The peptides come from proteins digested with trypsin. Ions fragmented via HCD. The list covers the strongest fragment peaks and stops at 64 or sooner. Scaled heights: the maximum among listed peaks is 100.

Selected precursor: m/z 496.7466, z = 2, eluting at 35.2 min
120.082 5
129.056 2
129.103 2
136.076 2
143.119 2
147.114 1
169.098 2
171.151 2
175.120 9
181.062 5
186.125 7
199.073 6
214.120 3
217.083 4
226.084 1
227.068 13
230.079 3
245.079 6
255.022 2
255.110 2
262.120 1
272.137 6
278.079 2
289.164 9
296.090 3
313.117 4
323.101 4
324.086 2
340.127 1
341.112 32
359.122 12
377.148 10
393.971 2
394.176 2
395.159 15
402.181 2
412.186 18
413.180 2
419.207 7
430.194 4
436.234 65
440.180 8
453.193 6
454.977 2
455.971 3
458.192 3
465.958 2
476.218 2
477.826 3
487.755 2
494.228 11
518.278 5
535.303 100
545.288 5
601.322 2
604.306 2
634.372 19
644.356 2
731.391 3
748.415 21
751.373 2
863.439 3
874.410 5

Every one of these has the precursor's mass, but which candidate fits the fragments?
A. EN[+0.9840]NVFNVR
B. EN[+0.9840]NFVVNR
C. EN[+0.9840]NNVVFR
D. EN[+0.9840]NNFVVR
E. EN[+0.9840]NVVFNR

Chosen: E (EN[+0.9840]NVVFNR). b and y ions with a match: 8 for A, 7 for B, 6 for C, 6 for D and 10 for E.

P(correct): 99%
Explained peaks: 175.120 y1; 289.164 y2; 436.234 y3; 535.303 y4; 634.372 y5; 748.415 y6; 863.439 y7; 245.079 b2; 359.122 b3; 458.192 b4; 272.137 y2-NH3; 419.207 y3-NH3; 518.278 y4-NH3; 731.391 y6-NH3; 227.068 b2-H2O; 341.112 b3-H2O; 440.180 b4-H2O; 217.083 a2; 430.194 a4; 186.125 internal NV-CO; 214.120 internal NV; 230.079 internal N[+0.9840]N; 262.120 internal FN; 120.082 imm(F)